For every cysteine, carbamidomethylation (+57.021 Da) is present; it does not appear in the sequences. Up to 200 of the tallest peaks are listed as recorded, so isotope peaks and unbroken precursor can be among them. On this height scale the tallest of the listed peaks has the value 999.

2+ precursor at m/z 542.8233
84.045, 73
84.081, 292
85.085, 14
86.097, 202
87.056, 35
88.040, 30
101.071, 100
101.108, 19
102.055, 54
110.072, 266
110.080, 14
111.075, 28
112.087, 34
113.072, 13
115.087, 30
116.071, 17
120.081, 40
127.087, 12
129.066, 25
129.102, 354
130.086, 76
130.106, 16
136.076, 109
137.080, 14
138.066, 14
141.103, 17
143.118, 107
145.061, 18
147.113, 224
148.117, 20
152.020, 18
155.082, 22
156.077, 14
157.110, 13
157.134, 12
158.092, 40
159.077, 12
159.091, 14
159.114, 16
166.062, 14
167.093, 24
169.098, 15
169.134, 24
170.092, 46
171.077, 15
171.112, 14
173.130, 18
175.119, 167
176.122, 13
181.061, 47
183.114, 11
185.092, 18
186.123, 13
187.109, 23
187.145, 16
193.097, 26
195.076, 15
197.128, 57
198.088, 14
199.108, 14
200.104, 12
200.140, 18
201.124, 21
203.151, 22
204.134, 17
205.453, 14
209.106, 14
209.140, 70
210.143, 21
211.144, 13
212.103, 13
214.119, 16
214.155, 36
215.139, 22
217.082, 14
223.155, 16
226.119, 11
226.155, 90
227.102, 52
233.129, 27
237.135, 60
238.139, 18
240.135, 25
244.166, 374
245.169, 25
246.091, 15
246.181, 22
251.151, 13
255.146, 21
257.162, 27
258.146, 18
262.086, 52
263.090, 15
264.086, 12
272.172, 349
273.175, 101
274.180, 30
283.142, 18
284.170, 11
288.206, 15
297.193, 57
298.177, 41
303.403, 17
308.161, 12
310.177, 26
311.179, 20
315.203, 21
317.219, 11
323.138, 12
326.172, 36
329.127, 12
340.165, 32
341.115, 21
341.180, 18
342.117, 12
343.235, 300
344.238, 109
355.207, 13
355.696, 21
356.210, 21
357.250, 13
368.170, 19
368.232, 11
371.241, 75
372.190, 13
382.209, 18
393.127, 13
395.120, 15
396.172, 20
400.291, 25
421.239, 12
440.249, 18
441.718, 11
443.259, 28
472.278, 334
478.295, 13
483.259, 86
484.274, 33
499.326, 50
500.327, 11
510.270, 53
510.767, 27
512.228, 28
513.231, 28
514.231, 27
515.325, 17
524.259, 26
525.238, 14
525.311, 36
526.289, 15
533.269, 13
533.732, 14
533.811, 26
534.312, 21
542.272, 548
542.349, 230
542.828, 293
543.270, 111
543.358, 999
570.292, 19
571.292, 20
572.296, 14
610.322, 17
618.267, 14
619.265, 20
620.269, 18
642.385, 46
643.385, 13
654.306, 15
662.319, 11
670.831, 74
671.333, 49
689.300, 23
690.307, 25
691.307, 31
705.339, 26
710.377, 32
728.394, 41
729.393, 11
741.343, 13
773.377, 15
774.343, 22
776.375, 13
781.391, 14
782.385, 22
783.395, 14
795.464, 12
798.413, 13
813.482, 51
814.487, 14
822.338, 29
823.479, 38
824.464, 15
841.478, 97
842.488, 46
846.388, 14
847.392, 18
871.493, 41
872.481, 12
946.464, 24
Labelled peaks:
y1	147.113
y2	244.166
y3	357.250
y6	642.385
y8	871.493
b2	214.155
b3	315.203
b4	443.259
b7	728.394
b8	841.478
b8(2+)	421.239
y1-H2O	129.102
y1-NH3	130.086
y2-H2O	226.155
b2-NH3	197.128
b3-H2O	297.193
b3-NH3	298.177
b7-H2O	710.377
b7-H2O(2+)	355.696
a8	813.482
parent-H2O(2+)	533.811
Q-NH3 immonium	84.045
K-NH3 immonium	84.081
L/I immonium	86.097
Q immonium	101.071
K immonium	101.108
K-NH3 immonium+i	85.085
y1-H2O+i	130.106
y1+i	148.117
y2+i	245.169
parent-H2O(2+)+i	534.312
y6+i	643.385
b7+i	729.393
a8+i	814.487
b8+i	842.488
Proposed peptide: AK[Methyl]TQPTSLPK (very likely, 90%)
Mods: methylation on K2
Molecular formula: C48H85N13O15
Mass error: +3.0 ppm
Organism: Homo sapiens
Neutral mass: 1083.632 Da

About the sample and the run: organism=Homo sapiens. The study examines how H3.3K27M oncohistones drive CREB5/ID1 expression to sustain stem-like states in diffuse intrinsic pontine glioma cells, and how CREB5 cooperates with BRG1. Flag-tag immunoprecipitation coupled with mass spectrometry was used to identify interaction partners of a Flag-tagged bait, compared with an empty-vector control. Experimental condition: material: anti-Flag immunoprecipitate from whole-cell lysate; extract: Flag affinity pull-down, SDS-PAGE gel bands. The peptides come from proteins digested with trypsin. Setup: Q Exactive HF, HCD.